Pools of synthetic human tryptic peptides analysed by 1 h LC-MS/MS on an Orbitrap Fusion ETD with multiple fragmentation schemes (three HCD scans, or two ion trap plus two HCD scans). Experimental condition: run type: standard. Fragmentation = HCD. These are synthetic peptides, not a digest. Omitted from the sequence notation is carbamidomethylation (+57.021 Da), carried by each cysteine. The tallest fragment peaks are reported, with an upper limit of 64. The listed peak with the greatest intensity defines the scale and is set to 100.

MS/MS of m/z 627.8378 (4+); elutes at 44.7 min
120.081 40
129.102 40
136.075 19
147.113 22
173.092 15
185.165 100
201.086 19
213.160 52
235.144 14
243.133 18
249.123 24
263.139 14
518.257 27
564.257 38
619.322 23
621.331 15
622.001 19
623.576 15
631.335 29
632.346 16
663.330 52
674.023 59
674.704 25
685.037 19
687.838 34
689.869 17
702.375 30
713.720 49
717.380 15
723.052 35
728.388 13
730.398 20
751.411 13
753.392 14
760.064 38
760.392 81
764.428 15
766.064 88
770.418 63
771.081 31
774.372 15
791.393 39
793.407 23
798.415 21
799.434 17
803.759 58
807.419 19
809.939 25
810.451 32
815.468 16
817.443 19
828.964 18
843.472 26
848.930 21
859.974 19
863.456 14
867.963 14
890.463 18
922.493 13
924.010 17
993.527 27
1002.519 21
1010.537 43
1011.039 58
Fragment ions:
- y1 +K, 147.113
- y5, 564.257
- y6 +V, 663.330
- y7 +Q, 791.393
- y8 +V, 890.463
- y12(2+), 687.838
- y15(2+) +KGH, 848.930
- y18(2+) +PLL, 1010.537
- y18(3+), 674.023
- y19(3+) +F, 723.052
- y20(3+) +E, 766.064
- y21(3+) +L, 803.759
- b2 +VL, 213.160
- b14(2+), 809.939
- y1-H2O, 129.102
- y3-H2O(2+), 173.092
- y7-NH3, 774.372
- a2, 185.165
- precursor-NH3(4+), 623.576
- internal-LE, 243.133
- immonium F, 120.081
- y18(2+) M+1, 1011.039
Putative peptide: VLEFPLLKGHPNLCVQVNSSEK, probability 99%
Calculated mass: 2507.3206 Da | Precursor mass error: +0.6 ppm | Explained intensity: 47% | Bonds covered: 11 of 21 | Order not shown by the fragments: P5-L7, K8-H10, P11-C14, N18-E21